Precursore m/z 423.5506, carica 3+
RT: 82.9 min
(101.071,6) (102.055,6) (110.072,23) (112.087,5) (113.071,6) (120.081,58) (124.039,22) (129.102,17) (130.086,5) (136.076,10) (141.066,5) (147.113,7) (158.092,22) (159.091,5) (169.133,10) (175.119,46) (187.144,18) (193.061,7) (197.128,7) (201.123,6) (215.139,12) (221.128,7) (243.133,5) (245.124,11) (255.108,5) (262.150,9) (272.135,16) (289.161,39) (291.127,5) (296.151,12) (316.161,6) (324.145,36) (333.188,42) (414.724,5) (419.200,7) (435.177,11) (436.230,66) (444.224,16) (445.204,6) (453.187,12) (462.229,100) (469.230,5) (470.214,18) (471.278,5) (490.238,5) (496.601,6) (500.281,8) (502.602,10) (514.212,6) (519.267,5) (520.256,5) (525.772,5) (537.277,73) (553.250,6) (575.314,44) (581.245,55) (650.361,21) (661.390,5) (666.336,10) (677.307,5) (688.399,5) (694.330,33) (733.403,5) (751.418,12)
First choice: HWEQLLEASR
Certainty: 99%
Alternatives: nothing close
PTMs: none | Bonds covered: 8 of 9 | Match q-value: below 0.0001 | Precursor neutral mass: 1267.630 Da
Peak identities: 101.071 -> imm. Q, 102.055 -> imm. E, 110.072 -> imm. H, 112.087 -> imm. R-NH3, 158.092 -> y1-NH3, 159.091 -> imm. W, 175.119 -> y1, 215.139 -> internal-LE-CO, 243.133 -> internal-LE, 245.124 -> y2-NH3, 262.150 -> y2, 291.127 -> b4^2, 296.151 -> a2, 316.161 -> y3-NH3, 324.145 -> b2, 333.188 -> y3, 435.177 -> b3-H2O, 444.224 -> y4-H2O, 445.204 -> y4-NH3, 453.187 -> b3, 462.229 -> y4, 553.250 -> a4, 575.314 -> y5, 581.245 -> b4, 666.336 -> a5, 677.307 -> b5-NH3, 688.399 -> y6, 694.330 -> b5

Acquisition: The sample was sourced from Mus musculus. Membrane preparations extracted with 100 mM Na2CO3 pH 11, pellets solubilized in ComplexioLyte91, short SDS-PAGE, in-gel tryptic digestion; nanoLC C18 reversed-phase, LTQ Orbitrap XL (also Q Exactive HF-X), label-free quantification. Digest: trypsin.